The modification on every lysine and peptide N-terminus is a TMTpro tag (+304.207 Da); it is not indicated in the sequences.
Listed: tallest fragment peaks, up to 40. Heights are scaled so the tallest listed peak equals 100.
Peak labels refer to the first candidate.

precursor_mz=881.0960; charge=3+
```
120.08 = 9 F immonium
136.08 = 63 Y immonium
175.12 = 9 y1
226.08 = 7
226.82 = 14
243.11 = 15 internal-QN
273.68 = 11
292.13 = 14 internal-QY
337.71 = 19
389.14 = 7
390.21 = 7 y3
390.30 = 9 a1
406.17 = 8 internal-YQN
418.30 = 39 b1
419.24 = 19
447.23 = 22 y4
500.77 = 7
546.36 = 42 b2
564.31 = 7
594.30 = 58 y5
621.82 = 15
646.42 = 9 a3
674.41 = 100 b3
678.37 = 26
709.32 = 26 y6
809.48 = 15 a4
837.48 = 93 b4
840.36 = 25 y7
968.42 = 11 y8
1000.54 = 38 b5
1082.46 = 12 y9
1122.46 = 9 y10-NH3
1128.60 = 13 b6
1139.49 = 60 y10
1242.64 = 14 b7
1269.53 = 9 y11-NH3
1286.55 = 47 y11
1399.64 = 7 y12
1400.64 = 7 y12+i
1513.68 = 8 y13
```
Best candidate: IQQYYQNLFGNQMDFGSQR (confidence 99%)
Formula: C111[13C]7H174N30[15N]2O35S
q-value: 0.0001
Protein match: Uncharacterized protein (Bd2456, Q6MKE2)
Residues whose order the peaks leave open: S17-Q18

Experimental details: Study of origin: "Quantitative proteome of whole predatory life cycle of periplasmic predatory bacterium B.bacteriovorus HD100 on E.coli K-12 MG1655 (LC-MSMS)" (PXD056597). The sample derives from Bdellovibrio bacteriovorus HD100. Conditions of this sample: strain: HD100 and K-12 MG1655; material: cell pellet; genotype: wild type; medium: Ca/HEPES buffer. The peptides result from digestion with trypsin. Analysis was carried out on Orbitrap Fusion Lumos.